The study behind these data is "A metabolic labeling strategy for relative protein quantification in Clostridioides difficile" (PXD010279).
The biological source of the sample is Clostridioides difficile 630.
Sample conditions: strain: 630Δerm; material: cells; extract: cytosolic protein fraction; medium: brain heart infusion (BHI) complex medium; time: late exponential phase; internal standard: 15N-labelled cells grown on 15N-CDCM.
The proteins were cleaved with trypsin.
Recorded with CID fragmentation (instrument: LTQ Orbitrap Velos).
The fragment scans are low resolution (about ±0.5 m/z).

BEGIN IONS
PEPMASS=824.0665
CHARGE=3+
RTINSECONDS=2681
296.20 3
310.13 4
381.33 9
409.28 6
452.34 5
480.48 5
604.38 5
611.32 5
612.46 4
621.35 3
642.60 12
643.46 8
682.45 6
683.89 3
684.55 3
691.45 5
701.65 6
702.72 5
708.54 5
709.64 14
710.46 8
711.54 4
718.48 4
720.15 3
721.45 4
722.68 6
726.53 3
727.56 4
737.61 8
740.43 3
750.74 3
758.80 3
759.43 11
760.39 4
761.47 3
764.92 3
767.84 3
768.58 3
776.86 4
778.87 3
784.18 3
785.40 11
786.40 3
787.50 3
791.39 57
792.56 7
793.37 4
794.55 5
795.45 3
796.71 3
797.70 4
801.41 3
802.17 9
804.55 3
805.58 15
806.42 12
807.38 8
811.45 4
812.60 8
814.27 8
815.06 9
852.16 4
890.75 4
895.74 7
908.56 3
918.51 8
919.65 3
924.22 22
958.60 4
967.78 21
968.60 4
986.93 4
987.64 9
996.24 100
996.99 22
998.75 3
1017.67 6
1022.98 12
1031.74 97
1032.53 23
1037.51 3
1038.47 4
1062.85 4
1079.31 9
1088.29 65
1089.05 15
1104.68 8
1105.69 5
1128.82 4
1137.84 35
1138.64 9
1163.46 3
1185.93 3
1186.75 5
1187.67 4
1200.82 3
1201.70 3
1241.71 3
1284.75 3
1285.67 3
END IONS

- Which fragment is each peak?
  604.38 (y_5), 691.45 (y_6 +S), 804.55 (y_7 +L), 918.51 (y_8 +N), 1017.67 (y_9 +V), 1104.68 (y_10 +S), 1241.71 (y_11 +H), 924.22 (y_17++), 967.78 (y_18++ +S), 996.24 (y_19++ +G), 1031.74 (y_20++ +A), 1088.29 (y_21++ +I), 1137.84 (y_22++ +V), 791.39 (y_23+++ +P), 296.20 (b_3 +VPV), 409.28 (b_4 +I), 381.33 (a_4), 1079.31 (y_21-H2O++ or y_21-NH3++), 919.65 (y_8 13C), 1105.69 (y_10 13C)

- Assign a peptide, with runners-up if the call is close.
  {"VPVIAGSGSNDTMHSVNLSQEAEK": "99%"}

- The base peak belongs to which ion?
  At m/z 996.24 the ion is y_19++, which denotes the last 19 residues (GSGSNDTMHSVNLSQEAEK), charge 2+.

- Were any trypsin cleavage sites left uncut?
  The peptide contains none.

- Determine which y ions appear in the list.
  y5, y6, y7, y8, y9, y10, y11, y17, y18, y19, y20, y21, y22 and y23.

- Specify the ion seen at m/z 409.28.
  m/z 409.28 corresponds to b_4, i.e. the first 4 residues (VPVI), charge 1+.